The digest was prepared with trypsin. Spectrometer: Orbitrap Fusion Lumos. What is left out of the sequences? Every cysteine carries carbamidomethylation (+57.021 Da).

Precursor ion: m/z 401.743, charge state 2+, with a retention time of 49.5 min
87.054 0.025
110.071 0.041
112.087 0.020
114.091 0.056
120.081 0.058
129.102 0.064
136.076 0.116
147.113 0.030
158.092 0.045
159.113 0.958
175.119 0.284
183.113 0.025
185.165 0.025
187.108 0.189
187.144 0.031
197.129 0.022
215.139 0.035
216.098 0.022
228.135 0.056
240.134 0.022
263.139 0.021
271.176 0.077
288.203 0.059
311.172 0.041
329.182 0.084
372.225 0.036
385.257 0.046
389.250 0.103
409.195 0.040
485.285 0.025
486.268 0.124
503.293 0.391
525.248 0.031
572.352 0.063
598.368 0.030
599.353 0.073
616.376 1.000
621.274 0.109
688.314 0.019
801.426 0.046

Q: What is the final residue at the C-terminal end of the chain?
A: R = arginine.

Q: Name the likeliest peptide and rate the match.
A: SVLNTIR 99%

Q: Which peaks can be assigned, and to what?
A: imm R-NH3 (112.087) | y(1)-NH3+ (158.092) | a(2)+ (159.113) | y(1)+ (175.119) | b(2)+ (187.108) | internal TI-CO (187.144) | internal TI-H2O (197.129) | internal TI (215.139) | internal NT (216.098) | internal LN (228.135) | y(2)-NH3+ (271.176) | y(2)+ (288.203) | internal LNT-H2O (311.172) | internal LNT (329.182) | y(3)-NH3+ (372.225) | y(3)+ (389.250) | y(4)-H2O+ (485.285) | y(4)-NH3+ (486.268) | y(4)+ (503.293) | y(5)-H2O+ (598.368) | y(5)-NH3+ (599.353) | y(5)+ (616.376)

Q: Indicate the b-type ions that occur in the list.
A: b2.

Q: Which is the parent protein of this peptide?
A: AAA+ ATPase domain-containing protein (g.40553, A0A1B6F8M3, Cuerna arida), residues 931 to 937 (other genes whose proteins hold it: 1).